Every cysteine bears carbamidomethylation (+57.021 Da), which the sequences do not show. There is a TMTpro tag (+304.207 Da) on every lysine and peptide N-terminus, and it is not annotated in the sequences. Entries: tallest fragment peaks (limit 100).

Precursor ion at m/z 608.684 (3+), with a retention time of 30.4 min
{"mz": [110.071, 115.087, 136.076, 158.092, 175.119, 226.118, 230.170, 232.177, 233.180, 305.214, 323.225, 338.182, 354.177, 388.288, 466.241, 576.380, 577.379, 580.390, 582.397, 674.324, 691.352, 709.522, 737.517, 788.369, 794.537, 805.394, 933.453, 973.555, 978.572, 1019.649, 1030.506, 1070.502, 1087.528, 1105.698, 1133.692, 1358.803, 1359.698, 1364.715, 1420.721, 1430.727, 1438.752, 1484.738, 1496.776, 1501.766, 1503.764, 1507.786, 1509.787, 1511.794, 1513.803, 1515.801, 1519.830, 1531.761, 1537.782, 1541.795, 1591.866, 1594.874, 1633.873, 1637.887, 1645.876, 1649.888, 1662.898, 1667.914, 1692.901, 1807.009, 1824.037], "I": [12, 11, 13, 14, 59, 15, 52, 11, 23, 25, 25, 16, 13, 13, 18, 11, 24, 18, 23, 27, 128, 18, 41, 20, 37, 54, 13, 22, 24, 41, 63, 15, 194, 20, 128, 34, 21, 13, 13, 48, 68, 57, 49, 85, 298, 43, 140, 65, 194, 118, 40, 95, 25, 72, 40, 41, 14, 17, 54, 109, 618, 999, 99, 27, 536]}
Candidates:
- KGPQNPQQYR | 99%
Chemical formula: C68[13C]14H132N20[15N]4O22
Calculated monoisotopic mass: 1823.0299 Da
Explained intensity: 29%
Bonds covered: 8 of 9
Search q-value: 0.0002
From protein: Transmembrane protein 94 (Tmem94, A0A8I6AA40)
Protein positions: 286-295
Protein's organism: Rattus norvegicus
Order taken from the database: P6-Q7
Fragment ions: Imm-Y 136.076 | y1-NH3 158.092 | y1 175.119 | tag ion 305.214 | y2 338.182 | y3 466.241 | y5-NH3 674.324 | y5 691.352 | a1 709.522 | b1 737.517 | y6-NH3 788.369 | b2 794.537 | y6 805.394 | y7 933.453 | b4 1019.649 | y8 1030.506 | y9-NH3 1070.502 | y9 1087.528 | a5 1105.698 | b5 1133.692 | b7 1358.803 | prec 1824.037

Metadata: The biological material was derived from Rattus norvegicus. Peptides were generated by digestion with trypsin. Instrument used: Q Exactive HF.